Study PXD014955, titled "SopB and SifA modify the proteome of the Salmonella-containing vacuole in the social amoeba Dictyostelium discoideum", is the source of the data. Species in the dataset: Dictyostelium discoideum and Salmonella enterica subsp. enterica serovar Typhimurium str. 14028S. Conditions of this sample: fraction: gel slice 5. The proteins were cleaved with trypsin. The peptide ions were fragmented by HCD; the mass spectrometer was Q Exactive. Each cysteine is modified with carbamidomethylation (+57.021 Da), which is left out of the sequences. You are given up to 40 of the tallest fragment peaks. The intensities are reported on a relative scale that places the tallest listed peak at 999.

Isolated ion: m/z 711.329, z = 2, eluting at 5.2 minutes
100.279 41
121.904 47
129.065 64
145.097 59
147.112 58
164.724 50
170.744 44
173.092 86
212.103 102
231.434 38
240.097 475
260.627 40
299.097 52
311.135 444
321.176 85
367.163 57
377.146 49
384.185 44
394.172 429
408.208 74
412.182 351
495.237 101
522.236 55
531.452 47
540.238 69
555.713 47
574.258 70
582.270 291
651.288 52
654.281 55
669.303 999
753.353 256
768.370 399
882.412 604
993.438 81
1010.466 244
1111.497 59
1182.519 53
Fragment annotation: y7 at 669.30 | y9 at 882.41 | b2 at 240.10 | b3 at 311.14 | b4-H2O at 394.17 | y8 at 768.37 | b4 at 412.18 | y6 at 582.27 | b7 at 753.35 | y10 at 1010.47 | a2 at 212.10 | y5 at 495.24 | internal-AT at 173.09 | y3 at 321.18 | y10-NH3 at 993.44 | y4 at 408.21 | b5 at 540.24 | internal-AT-CO at 145.10 | y1 at 147.11 | b6 at 654.28 | b5-H2O at 522.24 | y7-H2O at 651.29 | a4 at 384.19
Leading candidate: [-17.0265]-QQATQNVSSSSSSK
Estimated confidence: 0.99
Theoretical neutral mass: 1420.6430 Da
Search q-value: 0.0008
Taxon: Dictyostelium discoideum
Order taken from the database: Q1-Q2